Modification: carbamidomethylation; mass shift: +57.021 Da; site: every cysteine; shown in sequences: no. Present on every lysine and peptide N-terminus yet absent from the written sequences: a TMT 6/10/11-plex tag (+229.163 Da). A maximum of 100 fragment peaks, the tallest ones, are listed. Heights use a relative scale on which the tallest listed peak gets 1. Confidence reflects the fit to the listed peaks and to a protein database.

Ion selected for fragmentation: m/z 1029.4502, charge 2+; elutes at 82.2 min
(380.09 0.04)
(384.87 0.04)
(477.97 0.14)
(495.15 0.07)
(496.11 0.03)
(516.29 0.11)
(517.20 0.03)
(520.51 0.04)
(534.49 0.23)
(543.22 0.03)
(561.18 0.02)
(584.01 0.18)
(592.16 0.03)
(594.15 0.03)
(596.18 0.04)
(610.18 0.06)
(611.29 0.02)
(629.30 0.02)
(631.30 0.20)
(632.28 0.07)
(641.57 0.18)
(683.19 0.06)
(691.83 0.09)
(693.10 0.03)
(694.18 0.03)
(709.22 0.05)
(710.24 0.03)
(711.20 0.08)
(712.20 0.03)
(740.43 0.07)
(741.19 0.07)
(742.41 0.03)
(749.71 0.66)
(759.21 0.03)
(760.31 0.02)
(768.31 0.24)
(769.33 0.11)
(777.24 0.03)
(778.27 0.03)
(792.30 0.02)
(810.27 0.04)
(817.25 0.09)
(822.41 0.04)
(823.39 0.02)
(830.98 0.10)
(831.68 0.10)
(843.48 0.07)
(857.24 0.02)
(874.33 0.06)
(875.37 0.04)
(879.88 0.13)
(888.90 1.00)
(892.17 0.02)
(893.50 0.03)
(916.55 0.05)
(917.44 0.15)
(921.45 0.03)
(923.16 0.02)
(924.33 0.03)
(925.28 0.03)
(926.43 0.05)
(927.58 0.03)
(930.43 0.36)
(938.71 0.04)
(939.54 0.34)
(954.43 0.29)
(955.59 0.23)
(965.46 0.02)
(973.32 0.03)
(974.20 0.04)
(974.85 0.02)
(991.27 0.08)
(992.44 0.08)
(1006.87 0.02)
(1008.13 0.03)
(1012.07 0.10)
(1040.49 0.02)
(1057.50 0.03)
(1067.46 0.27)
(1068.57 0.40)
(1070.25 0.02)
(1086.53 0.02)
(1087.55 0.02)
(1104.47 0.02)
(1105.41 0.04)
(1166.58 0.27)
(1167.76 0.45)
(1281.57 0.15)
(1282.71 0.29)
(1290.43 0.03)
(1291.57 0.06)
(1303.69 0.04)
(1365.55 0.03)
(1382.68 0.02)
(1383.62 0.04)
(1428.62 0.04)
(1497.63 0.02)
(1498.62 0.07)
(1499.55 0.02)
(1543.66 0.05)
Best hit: GNDDHWIVDTDYDTY
Probability: 0.99
PTMs: only the fixed ones; Molecular formula: C88[13C]4H125N20[15N]O33; Error: +0.3 ppm; Intensity explained: 37%; Precursor neutral mass: 2056.886 Da; Cleavage: one end was not made by the enzyme
Peak labels: b3 = 516.29, b3 M+1 = 517.20, b7 2+ = 534.49, y4-H2O = 543.22, y4 = 561.18, b8 2+ = 584.01, b4 = 631.30, b4 M+1 = 632.28, b9 2+ = 641.57, b10 2+ = 691.83, b11 2+ = 749.71, b5 = 768.31, b5 M+1 = 769.33, y6 = 777.24, b12 2+ = 830.98, y7-H2O = 874.33, y7-H2O M+1 = 875.37, a6 = 926.43, b6 = 954.43, y8-H2O = 973.32, b7 = 1067.46, y9-H2O = 1086.53, y9 = 1104.47, b8 = 1166.58, b9 = 1281.57, b10-NH3 = 1365.55, b10 = 1382.68, b11 = 1497.63

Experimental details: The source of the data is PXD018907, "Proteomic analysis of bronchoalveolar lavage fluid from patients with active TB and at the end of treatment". Organism of origin: Homo sapiens. Sample conditions: material: bronchoalveolar lavage fluid supernatant; mixed groups: active TB pretreatment and end of treatment in one TMT set; extract: albumin and IgG depleted, C18 StageTip fractionated peptides; fraction: fraction 2. enzyme=trypsin. Acquired on Orbitrap Fusion Lumos with CID. Low-resolution MS/MS; allow 0.5 m/z on fragment masses.